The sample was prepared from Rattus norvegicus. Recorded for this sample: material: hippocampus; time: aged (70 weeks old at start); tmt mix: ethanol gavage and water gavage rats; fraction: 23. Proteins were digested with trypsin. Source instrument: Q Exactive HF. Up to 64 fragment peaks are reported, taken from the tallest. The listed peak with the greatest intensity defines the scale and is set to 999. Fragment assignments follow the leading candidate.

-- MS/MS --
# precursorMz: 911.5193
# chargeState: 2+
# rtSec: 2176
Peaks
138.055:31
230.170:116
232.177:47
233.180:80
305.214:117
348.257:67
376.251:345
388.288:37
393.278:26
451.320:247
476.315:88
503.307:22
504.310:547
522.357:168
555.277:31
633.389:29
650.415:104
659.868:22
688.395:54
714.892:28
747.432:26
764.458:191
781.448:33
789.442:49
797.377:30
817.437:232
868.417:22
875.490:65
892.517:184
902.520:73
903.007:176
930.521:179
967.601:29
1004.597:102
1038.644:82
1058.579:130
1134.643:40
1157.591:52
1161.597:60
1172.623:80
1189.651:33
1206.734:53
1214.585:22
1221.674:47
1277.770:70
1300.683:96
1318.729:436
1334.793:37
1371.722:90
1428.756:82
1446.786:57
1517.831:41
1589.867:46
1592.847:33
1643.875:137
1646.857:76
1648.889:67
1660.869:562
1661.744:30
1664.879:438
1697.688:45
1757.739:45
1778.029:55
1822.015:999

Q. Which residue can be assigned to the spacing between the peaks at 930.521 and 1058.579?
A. A residue mass of 128.059, that of glutamine (Q), matches the observed gap of 128.058.

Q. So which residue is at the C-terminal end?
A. The residue is lysine (K).

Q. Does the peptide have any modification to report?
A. Yes. Present: a TMTpro tag on the N-terminus and a TMTpro tag on K11.

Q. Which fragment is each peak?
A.
mz,ion
305.21,whole tag
348.26,a(1)
376.25,b(1)
451.32,y(1)
476.32,a(2)
503.31,y(6)²⁺
504.31,b(2)
522.36,y(2)
555.28,int PSEIQ
633.39,y(3)-NH3
650.42,y(3)
659.87,y(9)²⁺
688.40,b(4)
714.89,y(10)-H2O²⁺
747.43,y(4)-NH3
764.46,y(4)
789.44,a(5)
817.44,b(5)
875.49,y(5)-NH3
892.52,y(5)
902.52,p-H2O²⁺
903.01,p-NH3²⁺
930.52,b(6)
1058.58,b(7)
1134.64,y(7)
1172.62,b(8)
1221.67,y(8)
1300.68,b(9)
1318.73,y(9)
1371.72,b(10)
1446.79,y(10)

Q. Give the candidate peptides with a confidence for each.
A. [TMTpro]-AQPSEIQNQAK[TMTpro] (very strong)

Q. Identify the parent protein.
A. Apolipoprotein A-II (Apoa2, P04638), residues 52 to 62.

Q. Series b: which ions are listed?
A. b1, b2, b4, b5, b6, b7, b8, b9 and b10.

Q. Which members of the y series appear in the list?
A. y1, y2, y3, y4, y5, y6, y7, y8, y9 and y10.